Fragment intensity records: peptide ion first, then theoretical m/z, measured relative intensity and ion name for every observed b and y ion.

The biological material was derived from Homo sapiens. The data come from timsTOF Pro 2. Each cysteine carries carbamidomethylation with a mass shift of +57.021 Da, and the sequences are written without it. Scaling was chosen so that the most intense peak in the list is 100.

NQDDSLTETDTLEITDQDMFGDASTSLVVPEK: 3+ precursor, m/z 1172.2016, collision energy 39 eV
373.208: 77 <y3>
472.277: 54 <y4>
571.345: 64 <y5>
684.429: 73 <y6>
771.461: 13 <y7>
774.326: 100 <b7>
959.541: 32 <y9>
1333.575: 12 <b12>
1349.695: 43 <y13>

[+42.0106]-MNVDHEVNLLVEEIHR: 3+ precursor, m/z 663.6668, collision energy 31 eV
288.101: 11 <b2>
312.178: 17 <y2>
391.711: 18 <y6 2+>
425.262: 34 <y3>
434.187: 10 <b7 2+>
448.253: 26 <y7 2+>
491.208: 9 <b8 2+>
502.197: 11 <b4>
504.795: 15 <y8 2+>
547.750: 29 <b9 2+>
554.305: 43 <y4>
561.817: 11 <y9 2+>
604.292: 21 <b10 2+>
639.255: 9 <b5>
653.827: 18 <b11 2+>
683.347: 96 <y5>
718.348: 14 <b12 2+>
744.402: 23 <y12 2+>
768.298: 13 <b6>
782.416: 100 <y6>
801.915: 6 <y13 2+>
839.411: 15 <b14 2+>
851.450: 16 <y14 2+>
867.367: 16 <b7>
895.500: 12 <y7>
907.941: 7 <b15 2+>
908.471: 27 <y15 2+>
981.409: 42 <b8>
1008.584: 15 <y8>
1094.494: 50 <b9>
1207.578: 11 <b10>
1306.646: 9 <b11>
1435.689: 5 <b12>

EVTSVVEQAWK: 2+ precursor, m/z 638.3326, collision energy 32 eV
229.118: 32 <b2>
330.166: 20 <b3>
333.192: 31 <y2>
404.229: 24 <y3>
417.198: 5 <b4>
516.266: 28 <b5>
532.288: 26 <y4>
615.335: 30 <b6>
661.330: 37 <y5>
760.399: 100 <y6>
859.467: 32 <y7>
946.499: 31 <y8>
1047.547: 37 <y9>
1146.615: 11 <y10>